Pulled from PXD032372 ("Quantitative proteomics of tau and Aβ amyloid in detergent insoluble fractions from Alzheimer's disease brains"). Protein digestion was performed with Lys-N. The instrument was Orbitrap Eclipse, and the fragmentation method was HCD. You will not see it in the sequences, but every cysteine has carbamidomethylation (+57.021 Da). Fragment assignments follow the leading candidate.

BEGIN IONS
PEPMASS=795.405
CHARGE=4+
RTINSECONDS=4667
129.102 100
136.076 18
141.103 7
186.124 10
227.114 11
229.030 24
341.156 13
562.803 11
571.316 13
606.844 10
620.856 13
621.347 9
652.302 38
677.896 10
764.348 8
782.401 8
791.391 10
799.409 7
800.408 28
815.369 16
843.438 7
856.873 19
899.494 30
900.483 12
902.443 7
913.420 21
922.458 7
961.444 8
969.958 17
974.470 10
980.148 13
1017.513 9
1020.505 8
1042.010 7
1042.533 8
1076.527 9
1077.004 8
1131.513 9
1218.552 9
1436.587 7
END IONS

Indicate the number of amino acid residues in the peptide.
It contains 29 residues.

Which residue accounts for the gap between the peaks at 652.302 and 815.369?
Difference 163.067, in line with tyrosine (Y) (residue mass 163.063).

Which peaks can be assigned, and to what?
227.114 → y2 +HA
341.156 → y3 +N
652.302 → y6 +PDV
815.369 → y7 +Y
1131.513 → y10 +STQ
1218.552 → y11 +S
856.873 → y15 2+
913.420 → y16 2+ +I
969.958 → y17 2+ +I
1076.527 → y19 2+ +NV
1017.513 → y28 3+
800.408 → b8
899.494 → b9 +V
571.316 → b11 2+ +KN
620.856 → b12 2+ +V
961.444 → y17-NH3 2+
141.103 → b3-H2O 2+
782.401 → b8-H2O
562.803 → b11-NH3 2+
136.076 → immonium Y

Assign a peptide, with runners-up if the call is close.
#1 KLGVTAN[Deamidated]DVKNVIIWGNHSSTQYPDVNHA: 0.90

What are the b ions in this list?
b8, b9, b11 and b12.

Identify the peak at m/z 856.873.
The m/z 856.873 peak is y15 2+, meaning the last 15 residues (WGNHSSTQYPDVNHA), charge 2+.

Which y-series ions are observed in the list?
y2, y3, y6, y7, y10, y11, y15, y16, y17, y19 and y28.